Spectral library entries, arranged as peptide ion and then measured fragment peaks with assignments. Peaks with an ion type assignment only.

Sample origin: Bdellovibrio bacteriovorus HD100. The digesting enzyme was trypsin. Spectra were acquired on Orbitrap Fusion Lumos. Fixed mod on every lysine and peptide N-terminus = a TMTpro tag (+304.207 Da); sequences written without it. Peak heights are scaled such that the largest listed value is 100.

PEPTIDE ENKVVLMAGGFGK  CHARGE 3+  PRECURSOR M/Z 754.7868
305.215|25 (whole tag)
406.260|11 (a1+)
434.257|15 (b1+)
451.320|35 (y1+)
490.804|39 (b3++)
508.342|52 (y2+)
540.339|65 (b4++)
589.873|100 (b5++)
646.414|92 (b6++)
655.411|17 (y3+)
711.933|44 (b7++)
712.434|64 (y4+)
747.453|27 (b8++)
769.450|65 (y5+)
804.474|20 (b10++)
840.491|48 (y6+)
971.534|48 (y7+)
1079.670|23 (b4+)
1084.613|40 (y8+)
1178.728|13 (b5+)
1183.683|14 (y9+)
Chance of being right: 99%

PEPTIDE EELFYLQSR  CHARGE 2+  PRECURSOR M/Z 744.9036
245.123|13 (y2-NH3+)
262.151|9 (y2+)
305.214|18 (whole tag)
373.183|10 (y3-NH3+)
390.205|16 (y3+)
434.257|23 (b1+)
503.293|14 (y4+)
563.297|35 (b2+)
648.385|14 (a3+)
666.352|26 (y5+)
676.381|54 (b3+)
735.897|29 (precursor-H2O++)
795.454|9 (a4+)
813.421|25 (y6+)
823.450|100 (b4+)
926.506|51 (y7+)
958.519|17 (a5+)
986.512|63 (b5+)
1055.551|49 (y8+)
1099.598|18 (b6+)
Chance of being right: 95%

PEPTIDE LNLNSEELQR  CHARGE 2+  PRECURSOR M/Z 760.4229
175.118|92 (y1+)
286.150|21 (y2-NH3+)
303.177|12 (y2+)
305.214|66 (whole tag)
390.301|27 (a1+)
416.261|71 (y3+)
418.297|71 (b1+)
532.340|58 (b2+)
545.304|55 (y4+)
617.429|17 (a3+)
645.426|42 (b3+)
751.419|33 (precursor-H2O++)
751.908|75 (precursor-NH3++)
846.500|18 (b5+)
858.393|12 (y7-NH3+)
875.420|41 (y7+)
975.538|47 (b6+)
988.506|39 (y8+)
1085.519|22 (y9-NH3+)
1102.546|100 (y9+)
1104.582|84 (b7+)
1217.663|30 (b8+)
Chance of being right: 99%